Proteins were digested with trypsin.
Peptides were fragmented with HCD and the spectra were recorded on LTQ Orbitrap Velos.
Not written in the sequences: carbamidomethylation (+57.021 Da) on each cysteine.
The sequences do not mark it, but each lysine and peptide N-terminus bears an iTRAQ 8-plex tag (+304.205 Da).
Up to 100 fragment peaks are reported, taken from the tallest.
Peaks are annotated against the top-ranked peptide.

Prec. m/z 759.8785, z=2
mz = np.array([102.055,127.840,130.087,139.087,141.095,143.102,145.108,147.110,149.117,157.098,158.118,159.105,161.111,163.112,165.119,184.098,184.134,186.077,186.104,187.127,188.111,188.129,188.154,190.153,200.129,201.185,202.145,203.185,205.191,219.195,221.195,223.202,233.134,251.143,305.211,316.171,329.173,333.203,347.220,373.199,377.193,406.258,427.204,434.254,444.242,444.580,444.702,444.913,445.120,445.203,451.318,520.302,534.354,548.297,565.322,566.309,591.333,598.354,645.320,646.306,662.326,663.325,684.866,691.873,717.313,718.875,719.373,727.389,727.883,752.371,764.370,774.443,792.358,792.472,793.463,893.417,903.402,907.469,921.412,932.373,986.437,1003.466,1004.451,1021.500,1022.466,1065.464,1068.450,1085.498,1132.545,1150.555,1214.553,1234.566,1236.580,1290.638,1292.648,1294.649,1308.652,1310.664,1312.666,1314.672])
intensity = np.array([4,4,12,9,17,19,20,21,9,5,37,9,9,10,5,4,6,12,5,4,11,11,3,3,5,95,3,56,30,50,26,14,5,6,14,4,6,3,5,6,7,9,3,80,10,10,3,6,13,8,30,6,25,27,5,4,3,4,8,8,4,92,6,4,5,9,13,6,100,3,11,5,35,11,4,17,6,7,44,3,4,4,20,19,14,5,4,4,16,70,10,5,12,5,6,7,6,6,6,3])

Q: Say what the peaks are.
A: {"727.88": "precursor-CH4SO 2+", "663.33": "b3", "434.25": "b1", "921.41": "b5", "792.36": "b4", "451.32": "y1", "548.30": "b2", "534.35": "y2-CH4SO", "1004.45": "b6-CH4SO", "1021.50": "y6-CH4SO", "893.42": "a5", "305.21": "whole tag", "764.37": "a4", "406.26": "a1", "645.32": "b3-H2O", "646.31": "b3-NH3", "907.47": "y5-CH4SO", "903.40": "b5-H2O", "727.39": "y3", "520.30": "a2", "598.35": "y2", "102.06": "imm(E)", "1068.45": "b6", "1085.50": "y6"}

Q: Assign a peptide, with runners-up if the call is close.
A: ENDEEM(+15.99)K (99%)

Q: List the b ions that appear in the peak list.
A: b1, b2, b3, b4, b5 and b6.

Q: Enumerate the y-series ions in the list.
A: y1, y2, y3 and y6.

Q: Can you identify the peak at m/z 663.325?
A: The signal at m/z 663.325 is annotated b3: the first 3 residues (END), charge 1+.